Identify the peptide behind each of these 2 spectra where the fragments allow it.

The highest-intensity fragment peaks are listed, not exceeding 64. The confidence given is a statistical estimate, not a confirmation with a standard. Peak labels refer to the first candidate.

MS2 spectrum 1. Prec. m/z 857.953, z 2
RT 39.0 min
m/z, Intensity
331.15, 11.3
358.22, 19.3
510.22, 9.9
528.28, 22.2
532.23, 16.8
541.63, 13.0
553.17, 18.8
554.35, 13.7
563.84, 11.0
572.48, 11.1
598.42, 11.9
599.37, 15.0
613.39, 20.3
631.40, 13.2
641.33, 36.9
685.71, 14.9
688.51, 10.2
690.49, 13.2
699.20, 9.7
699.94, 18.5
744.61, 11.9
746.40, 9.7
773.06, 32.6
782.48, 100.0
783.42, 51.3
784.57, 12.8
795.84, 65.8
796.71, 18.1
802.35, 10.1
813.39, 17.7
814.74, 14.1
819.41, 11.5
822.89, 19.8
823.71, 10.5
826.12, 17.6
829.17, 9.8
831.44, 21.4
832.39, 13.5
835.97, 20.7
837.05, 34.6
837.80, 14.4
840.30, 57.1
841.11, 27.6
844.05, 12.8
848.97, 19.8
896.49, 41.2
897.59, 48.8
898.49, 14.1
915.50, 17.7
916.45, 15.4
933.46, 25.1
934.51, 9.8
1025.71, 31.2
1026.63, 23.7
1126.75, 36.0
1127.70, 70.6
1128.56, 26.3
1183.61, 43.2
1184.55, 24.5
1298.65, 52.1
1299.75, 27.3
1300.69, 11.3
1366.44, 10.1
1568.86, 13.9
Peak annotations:
mz,ion
331.15,y3
532.23,b5
563.84,y11^2
598.42,y6
690.49,b7 or y14-H2O^2
773.06,y15^2
782.48,y8
783.42,y8+i
819.41,b8
848.97,parent-H2O^2
896.49,y9
915.50,b9-H2O
933.46,b9
934.51,b9+i
1025.71,y10
1026.63,y10+i
1126.75,y11
1183.61,y12
1184.55,y12+i
1298.65,y13
1299.75,y13+i
1568.86,b16
Candidates, best first:
#1 LGFVDGTENPSGPIAIK | 0.99

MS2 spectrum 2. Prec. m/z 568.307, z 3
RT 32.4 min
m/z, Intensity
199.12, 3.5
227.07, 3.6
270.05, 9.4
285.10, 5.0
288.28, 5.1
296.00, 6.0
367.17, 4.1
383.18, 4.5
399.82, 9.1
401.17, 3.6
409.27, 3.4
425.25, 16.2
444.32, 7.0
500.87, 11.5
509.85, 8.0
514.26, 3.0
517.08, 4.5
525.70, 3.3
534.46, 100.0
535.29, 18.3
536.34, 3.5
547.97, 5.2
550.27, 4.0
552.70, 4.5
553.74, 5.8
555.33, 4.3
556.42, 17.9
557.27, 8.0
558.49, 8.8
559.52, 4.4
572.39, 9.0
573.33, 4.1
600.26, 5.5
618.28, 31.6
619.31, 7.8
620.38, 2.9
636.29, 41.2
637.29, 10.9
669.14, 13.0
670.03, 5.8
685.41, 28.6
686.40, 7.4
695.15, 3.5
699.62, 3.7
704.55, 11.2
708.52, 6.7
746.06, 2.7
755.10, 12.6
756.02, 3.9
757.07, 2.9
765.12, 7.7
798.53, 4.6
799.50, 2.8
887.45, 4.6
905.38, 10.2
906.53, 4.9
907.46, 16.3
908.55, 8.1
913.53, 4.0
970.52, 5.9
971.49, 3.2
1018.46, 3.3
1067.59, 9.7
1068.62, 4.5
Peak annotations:
mz,ion
288.28,y2
399.82,y6^2
425.25,y3
500.87,b10-H2O^2
509.85,b10^2
534.46,y9^2
555.33,y4-NH3
572.39,y4
573.33,y4+i
618.28,b6-H2O
619.31,b6-H2O+i
636.29,b6
637.29,b6+i
669.14,y12^2
685.41,y5
686.40,y5+i
704.55,y13^2
708.52,b13^2
755.10,y14^2
798.53,y6
799.50,y6+i
905.38,b9
906.53,b9+i
913.53,y7
970.52,y8
971.49,y8+i
1018.46,b10
1067.59,y9
1068.62,y9+i
Candidates, best first:
#1 [Carbamidomethyl]-HTAPATPGDLLFHIR | 0.55
#2 H[Carbamidomethyl]TAPATPGDLLFHIR | 0.35
Same sequence; the site is what is uncertain.

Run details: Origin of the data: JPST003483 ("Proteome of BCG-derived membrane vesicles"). Derived from Mycobacterium tuberculosis variant bovis BCG. The digesting enzyme was trypsin. The mass spectrometer used for acquisition was LTQ Orbitrap Velos Pro. MS2 resolution: low (0.5 m/z tolerance).